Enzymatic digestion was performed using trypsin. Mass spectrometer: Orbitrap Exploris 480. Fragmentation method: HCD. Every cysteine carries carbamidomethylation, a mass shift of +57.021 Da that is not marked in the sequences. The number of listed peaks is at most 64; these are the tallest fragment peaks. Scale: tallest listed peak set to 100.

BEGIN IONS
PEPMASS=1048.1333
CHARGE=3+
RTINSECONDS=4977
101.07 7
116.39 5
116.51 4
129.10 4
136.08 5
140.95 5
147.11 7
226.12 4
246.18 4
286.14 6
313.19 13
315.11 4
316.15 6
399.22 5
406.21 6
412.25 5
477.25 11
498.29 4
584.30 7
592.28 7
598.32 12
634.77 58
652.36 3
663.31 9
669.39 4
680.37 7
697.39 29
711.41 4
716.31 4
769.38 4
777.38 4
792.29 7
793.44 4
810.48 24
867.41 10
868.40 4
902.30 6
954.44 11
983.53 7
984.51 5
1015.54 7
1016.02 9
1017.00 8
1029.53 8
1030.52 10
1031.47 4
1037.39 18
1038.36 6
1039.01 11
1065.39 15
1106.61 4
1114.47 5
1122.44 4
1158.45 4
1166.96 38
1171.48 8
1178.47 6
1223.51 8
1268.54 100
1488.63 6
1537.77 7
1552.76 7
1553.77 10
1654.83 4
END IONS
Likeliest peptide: IAQVGEVLPQANCGGCGYPGCSGFADACVK, probability 0.99
Elemental formula: C131H204N38O44S4; Monoisotopic mass: 3141.3776 Da; Matched intensity: 67%; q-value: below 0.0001; Order taken from the database: I1-Q3, G5-E6, P9-A11, N12-C16, G23-F24
Peak annotations:
ion	m/z
y1	147.11
y2	246.18
y3	406.21
y4	477.25
y5	592.28
y6	663.31
y8	867.41
y9	954.44
y10	1114.47
y11	1171.48
y12	1268.54
y12^2	634.77
y13^2	716.31
y14	1488.63
y22^2	1166.96
y23^2	1223.51
b3	313.19
b4	412.25
b6	598.32
b7	697.39
b8	810.48
b11	1106.61
y1-18	129.10
y22-17^2	1158.45
b7-17	680.37
b8-17	793.44
a7	669.39
internal-PQ	226.12
internal-VGE	286.14
internal-PGC	315.11
imm Q	101.07
imm Y	136.08